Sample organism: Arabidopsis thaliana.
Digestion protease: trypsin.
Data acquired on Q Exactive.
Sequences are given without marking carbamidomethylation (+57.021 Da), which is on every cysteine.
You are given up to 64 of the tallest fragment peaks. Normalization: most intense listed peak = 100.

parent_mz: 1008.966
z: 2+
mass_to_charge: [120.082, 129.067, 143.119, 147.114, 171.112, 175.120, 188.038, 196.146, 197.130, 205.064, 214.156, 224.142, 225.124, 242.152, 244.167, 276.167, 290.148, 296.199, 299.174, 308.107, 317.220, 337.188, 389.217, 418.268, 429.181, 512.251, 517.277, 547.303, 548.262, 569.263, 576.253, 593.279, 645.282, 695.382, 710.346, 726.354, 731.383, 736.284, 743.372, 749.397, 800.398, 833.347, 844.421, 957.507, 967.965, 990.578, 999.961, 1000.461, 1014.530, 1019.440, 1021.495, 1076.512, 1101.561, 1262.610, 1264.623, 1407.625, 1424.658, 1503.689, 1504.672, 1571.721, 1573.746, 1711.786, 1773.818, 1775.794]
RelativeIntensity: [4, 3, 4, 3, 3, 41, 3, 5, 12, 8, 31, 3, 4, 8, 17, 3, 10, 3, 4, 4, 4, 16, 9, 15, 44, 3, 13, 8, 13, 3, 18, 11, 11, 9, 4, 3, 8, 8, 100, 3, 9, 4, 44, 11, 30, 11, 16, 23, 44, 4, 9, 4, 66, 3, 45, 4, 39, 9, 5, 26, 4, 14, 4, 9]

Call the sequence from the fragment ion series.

The neutral mass of the precursor (m/z 1008.966, 2+) is 2015.917 Da.

y series | from C-terminus | start H2O + H+ (19.018):
y1 175.120: +156.102 = R
y2 290.148: +115.028 = D
y3 389.217: +99.069 = V
y4 517.277: +128.060 = Q
y6 743.372: +226.095 = a gap, perhaps E + P
y7 844.421: +101.049 = T
y8 957.507: +113.086 = L/I
y9 1014.530: +57.023 = G
y10 1101.561: +87.031 = S
y11 1264.623: +163.062 = Y
y12 1424.658: +160.035 = C(+57.02)
y13 1571.721: +147.063 = F
y15 1775.794: +204.073 = a gap, perhaps F + G, or G + M(+15.99)
Final y -> MH+: 241.13 = a gap, perhaps L/I + Q

b ions, from the N-terminus, starting at a proton (1.007):
b2 242.152: +241.145 = a gap, perhaps L/I + Q
b3 299.174: +57.022 = G
b5 593.279: +294.105 = a gap, perhaps F + M(+15.99), or M + Y

Given the precursor mass, the b ion at 299.174 and the y ion at 1571.721 break bonds that are 147.04 apart: M(+15.99)

Result: [241.145 Da]GM(+15.99)FCYSGLT[226.095 Da]QVDR, incomplete where a mass is shown. Each L may be isoleucine.

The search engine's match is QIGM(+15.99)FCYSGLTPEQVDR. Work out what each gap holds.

241.145: QI, 241.143 by calculation
226.095: PE, 226.095 by calculation
Total: 2015.908 Da calculated, 2015.917 Da from the precursor.

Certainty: very high
Assigned peaks: 120.08 is imm F, 143.12 is int(IG-CO), 171.11 is int(IG), 175.12 is y1, 205.06 is int(GM(+15.99)), 214.16 is a2, 224.14 is b2-H2O, 225.12 is b2-NH3, 242.15 is b2, 290.15 is y2, 299.17 is b3, 308.11 is int(FC), 389.22 is y3, 429.18 is b4-NH3, 517.28 is y4, 569.26 is int(PEQVD), 576.25 is b5-NH3, 593.28 is b5, 726.35 is y6-NH3, 736.28 is b6-NH3, 743.37 is y6, 844.42 is y7, 957.51 is y8, 999.96 is precursor-H2O++, 1000.46 is precursor-NH3++, 1014.53 is y9, 1101.56 is y10, 1264.62 is y11, 1407.63 is y12-NH3, 1424.66 is y12, 1571.72 is y13, 1711.79 is y15-CH4SO, 1775.79 is y15